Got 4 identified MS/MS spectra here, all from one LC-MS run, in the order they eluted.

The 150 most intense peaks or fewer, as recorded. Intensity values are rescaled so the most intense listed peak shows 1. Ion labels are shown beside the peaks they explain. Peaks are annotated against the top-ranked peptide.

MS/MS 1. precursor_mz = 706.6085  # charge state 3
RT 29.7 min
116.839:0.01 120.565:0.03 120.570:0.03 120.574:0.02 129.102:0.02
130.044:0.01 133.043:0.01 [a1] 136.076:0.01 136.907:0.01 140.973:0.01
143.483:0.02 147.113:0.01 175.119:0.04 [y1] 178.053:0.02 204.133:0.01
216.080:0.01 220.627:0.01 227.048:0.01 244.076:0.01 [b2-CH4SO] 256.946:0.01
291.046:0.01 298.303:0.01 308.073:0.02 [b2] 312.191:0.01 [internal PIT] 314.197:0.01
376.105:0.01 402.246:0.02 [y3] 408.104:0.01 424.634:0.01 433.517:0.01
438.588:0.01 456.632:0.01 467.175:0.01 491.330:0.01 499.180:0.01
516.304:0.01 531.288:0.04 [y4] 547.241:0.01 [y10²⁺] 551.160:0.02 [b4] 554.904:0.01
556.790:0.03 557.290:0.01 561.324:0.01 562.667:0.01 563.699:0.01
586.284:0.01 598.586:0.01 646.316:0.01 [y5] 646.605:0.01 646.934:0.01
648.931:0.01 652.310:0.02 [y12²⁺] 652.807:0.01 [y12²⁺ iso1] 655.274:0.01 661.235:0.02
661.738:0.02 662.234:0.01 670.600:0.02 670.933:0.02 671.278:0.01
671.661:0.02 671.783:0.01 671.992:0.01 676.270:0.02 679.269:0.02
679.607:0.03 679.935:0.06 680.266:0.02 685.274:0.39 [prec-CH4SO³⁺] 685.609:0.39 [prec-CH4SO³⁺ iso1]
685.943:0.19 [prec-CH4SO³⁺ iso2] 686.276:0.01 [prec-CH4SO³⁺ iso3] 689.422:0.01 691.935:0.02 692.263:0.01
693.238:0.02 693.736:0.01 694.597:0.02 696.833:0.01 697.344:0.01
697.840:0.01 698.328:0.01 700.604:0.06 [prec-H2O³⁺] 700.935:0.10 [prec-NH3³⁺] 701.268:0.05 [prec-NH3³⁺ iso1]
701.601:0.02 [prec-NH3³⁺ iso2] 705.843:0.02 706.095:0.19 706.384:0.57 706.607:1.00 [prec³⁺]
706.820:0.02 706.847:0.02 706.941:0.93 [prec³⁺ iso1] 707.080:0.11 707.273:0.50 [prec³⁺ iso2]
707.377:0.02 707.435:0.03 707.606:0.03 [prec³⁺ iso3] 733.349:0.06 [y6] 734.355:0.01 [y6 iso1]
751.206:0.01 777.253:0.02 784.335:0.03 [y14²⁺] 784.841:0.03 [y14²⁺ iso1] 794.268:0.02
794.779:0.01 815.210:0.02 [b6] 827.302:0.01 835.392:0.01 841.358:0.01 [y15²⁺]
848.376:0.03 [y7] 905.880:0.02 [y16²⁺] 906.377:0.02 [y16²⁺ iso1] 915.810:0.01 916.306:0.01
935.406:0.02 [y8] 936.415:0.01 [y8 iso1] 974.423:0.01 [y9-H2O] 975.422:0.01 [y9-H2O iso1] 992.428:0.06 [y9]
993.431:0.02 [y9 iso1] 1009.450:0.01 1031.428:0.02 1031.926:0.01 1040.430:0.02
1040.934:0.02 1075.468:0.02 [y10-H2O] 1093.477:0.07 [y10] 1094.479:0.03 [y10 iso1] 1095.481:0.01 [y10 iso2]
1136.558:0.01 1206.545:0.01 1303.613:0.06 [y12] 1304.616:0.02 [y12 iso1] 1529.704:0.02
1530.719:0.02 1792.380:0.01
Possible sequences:
* C[+57.0215]M[+15.9949]ENPEPITGSDSDENLR, carrying a potassium ion in place of a proton (+37.956 Da) at an undetermined site - probable, 90%
From protein: Condensin complex subunit dpy-26 (dpy-26, G5EGE9); Residues: 900-917; Species: Caenorhabditis elegans

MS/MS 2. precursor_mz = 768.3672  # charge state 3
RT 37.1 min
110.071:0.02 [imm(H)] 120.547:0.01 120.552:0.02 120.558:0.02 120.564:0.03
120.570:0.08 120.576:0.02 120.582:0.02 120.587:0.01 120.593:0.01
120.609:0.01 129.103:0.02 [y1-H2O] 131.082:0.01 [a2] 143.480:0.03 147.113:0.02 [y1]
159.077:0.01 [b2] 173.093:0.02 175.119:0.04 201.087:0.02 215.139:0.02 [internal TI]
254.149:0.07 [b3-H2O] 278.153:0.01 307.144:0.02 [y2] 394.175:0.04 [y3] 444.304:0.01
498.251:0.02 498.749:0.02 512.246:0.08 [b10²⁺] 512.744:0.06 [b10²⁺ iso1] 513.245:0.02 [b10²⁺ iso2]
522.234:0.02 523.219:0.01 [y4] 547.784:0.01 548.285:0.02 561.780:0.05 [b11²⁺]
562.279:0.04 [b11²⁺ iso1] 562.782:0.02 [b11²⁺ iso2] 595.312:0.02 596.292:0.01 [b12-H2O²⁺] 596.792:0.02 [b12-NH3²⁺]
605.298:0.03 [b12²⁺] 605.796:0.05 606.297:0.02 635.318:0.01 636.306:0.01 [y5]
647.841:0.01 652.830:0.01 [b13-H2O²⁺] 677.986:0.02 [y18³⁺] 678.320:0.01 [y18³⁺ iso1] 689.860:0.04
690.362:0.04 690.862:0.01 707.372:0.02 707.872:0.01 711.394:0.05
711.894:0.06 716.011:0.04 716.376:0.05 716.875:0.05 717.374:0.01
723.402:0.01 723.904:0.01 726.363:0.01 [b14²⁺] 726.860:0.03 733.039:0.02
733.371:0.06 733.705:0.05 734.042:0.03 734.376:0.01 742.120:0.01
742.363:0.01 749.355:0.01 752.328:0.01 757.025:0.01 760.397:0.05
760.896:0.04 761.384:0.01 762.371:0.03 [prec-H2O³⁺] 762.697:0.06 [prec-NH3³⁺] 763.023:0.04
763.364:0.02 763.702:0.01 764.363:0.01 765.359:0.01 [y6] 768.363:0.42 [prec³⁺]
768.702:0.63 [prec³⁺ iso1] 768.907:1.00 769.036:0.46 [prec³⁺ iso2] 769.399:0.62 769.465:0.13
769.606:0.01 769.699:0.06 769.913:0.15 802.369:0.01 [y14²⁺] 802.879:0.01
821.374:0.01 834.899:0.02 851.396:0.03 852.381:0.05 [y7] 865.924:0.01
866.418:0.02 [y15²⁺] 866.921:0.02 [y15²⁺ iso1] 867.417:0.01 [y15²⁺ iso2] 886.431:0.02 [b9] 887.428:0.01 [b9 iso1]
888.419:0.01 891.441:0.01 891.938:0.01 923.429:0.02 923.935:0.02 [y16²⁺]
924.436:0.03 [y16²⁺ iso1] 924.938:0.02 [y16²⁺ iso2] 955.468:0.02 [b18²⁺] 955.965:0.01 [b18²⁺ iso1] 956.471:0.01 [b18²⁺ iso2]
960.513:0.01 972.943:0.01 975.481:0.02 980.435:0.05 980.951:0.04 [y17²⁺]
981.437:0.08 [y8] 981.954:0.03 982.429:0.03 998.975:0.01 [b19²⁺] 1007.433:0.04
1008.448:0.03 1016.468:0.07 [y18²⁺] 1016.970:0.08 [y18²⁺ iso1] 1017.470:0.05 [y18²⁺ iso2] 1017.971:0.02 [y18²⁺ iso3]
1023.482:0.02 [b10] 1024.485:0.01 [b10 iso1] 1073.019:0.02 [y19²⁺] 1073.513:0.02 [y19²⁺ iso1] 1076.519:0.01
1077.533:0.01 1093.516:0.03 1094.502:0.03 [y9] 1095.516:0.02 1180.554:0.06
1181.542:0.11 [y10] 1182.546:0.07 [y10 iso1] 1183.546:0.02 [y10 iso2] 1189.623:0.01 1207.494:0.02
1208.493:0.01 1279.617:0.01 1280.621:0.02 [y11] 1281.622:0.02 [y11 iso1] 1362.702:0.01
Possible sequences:
* GTIANDKGEHVSIESEIQ[+0.9840]SC[+57.0215]K - probable, 85%
Chemical formula: C94H155N27O38S; Theoretical neutral mass: 2302.0747 Da; Explained intensity: 45%; From protein: Mitotic chromosome and X-chromosome-associated protein mix-1 (mix-1, Q09591); Residues: 385-405; Species: Caenorhabditis elegans

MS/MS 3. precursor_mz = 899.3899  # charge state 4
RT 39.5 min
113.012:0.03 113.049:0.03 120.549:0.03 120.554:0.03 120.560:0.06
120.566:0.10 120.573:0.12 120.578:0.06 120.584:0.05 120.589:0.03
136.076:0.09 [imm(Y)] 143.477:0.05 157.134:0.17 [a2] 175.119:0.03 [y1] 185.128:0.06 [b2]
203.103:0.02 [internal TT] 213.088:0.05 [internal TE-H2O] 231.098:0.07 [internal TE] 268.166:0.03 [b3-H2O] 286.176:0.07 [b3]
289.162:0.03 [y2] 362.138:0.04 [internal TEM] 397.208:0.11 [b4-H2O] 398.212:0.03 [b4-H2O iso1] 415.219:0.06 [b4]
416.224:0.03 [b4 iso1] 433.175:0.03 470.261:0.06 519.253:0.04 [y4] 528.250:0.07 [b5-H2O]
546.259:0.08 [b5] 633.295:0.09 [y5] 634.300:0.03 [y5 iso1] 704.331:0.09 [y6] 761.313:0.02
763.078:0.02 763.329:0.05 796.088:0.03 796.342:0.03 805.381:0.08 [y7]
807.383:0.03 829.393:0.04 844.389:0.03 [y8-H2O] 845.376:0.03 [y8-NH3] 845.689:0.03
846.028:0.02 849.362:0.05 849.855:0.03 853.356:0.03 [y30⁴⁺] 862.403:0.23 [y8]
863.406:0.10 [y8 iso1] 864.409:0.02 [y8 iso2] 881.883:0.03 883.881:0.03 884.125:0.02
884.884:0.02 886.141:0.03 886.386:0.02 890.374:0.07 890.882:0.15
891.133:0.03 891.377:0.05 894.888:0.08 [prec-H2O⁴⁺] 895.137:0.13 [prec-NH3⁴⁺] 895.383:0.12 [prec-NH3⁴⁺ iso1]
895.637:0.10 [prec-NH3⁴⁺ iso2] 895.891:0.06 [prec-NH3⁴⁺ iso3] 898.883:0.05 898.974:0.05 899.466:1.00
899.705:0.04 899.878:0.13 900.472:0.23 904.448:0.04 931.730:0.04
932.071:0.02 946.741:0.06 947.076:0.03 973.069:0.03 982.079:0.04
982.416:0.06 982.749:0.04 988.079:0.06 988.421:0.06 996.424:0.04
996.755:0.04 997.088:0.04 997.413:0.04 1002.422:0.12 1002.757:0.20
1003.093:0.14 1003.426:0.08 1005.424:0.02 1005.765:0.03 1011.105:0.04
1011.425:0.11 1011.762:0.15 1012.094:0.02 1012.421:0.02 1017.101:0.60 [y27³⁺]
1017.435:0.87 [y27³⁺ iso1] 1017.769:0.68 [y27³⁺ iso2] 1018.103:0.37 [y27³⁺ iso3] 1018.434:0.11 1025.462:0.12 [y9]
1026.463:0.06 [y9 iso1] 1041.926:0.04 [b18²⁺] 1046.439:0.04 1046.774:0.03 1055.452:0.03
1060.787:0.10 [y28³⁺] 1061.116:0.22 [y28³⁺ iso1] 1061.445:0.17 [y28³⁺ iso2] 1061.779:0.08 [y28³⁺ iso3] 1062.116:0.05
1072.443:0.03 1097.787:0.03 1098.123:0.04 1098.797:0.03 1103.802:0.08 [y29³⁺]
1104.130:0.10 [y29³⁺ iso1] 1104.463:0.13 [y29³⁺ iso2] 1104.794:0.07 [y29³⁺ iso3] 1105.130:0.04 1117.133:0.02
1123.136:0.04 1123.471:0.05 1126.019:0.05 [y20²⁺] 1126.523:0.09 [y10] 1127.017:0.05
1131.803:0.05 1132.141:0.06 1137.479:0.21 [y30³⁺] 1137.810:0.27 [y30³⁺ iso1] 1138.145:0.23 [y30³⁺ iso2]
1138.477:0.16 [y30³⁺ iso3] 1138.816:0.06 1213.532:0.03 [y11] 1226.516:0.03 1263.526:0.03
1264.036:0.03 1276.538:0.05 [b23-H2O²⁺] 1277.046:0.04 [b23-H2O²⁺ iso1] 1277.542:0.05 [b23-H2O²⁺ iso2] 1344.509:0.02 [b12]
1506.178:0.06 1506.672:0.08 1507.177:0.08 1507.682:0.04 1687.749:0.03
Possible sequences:
* ALTEMPDYQAADERPNNQPTTSTYGTANTENR and a calcium ion in place of two protons (+37.947 Da), position not fixed by the fragments - probable, 90%
From protein: Condensin complex subunit dpy-26 (dpy-26, G5EGE9); Residues: 1091-1122; Species: Caenorhabditis elegans

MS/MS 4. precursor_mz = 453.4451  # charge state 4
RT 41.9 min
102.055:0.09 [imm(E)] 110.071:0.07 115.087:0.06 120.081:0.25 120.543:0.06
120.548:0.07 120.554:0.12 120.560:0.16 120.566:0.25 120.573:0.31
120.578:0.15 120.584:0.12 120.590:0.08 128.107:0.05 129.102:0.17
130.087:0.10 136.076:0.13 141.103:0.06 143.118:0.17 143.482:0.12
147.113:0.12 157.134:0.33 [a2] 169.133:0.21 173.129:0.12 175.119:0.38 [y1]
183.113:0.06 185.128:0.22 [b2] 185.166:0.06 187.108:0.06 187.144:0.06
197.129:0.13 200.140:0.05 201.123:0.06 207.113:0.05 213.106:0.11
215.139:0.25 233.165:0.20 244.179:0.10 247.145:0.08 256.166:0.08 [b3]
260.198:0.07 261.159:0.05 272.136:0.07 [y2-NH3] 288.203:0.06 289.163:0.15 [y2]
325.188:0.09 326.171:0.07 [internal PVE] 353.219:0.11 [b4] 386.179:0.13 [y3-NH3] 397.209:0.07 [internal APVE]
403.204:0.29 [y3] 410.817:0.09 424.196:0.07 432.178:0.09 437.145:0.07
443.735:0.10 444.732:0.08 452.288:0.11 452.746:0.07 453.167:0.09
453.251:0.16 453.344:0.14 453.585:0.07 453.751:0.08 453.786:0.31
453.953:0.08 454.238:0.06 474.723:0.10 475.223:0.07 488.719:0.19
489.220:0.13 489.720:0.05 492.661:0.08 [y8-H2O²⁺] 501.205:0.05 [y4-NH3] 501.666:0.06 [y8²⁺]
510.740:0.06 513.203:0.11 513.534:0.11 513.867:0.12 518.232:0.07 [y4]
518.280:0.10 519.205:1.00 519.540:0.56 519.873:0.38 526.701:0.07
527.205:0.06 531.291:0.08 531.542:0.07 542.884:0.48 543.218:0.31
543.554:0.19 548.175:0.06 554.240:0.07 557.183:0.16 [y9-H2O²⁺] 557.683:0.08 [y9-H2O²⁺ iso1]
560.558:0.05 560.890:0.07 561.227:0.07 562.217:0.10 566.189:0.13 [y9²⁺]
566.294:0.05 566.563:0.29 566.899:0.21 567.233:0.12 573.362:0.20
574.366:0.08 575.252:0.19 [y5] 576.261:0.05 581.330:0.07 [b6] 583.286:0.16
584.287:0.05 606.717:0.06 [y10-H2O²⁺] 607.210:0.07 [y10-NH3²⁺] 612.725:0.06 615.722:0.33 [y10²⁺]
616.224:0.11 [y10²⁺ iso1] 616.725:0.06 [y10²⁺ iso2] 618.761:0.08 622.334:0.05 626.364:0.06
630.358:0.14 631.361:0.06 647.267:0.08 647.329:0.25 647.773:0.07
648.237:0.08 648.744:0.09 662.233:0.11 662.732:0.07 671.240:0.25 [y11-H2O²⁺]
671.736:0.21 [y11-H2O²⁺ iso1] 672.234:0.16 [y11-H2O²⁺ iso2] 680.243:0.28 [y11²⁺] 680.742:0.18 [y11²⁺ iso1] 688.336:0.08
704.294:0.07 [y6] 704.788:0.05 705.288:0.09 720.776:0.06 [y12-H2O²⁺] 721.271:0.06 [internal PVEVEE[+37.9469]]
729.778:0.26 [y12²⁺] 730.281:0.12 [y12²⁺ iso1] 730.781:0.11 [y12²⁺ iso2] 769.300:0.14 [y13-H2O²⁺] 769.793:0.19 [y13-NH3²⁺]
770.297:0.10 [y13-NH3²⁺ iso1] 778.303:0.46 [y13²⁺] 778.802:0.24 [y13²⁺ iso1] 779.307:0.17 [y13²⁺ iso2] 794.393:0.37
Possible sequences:
* LAAPVEVEEMEGDNNR plus a calcium ion in place of two protons (+37.947 Da), site not determined - probable, 90%
From protein: Condensin complex subunit dpy-26 (dpy-26, G5EGE9); Residues: 665-680; Species: Caenorhabditis elegans

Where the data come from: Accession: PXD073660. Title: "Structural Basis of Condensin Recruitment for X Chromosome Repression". The origin of the sample is Caenorhabditis elegans. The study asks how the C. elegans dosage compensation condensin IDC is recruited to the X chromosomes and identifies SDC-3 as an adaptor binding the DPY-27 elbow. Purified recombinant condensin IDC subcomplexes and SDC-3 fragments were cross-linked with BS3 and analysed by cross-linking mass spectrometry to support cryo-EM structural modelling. Sample details: treatment: BS3 cross-linking; dose: 0.5 mM BS3; extract: in-gel trypsin digest of cross-linked bands. Peptides were generated by digestion with trypsin. Analysis was carried out on Orbitrap Ascend.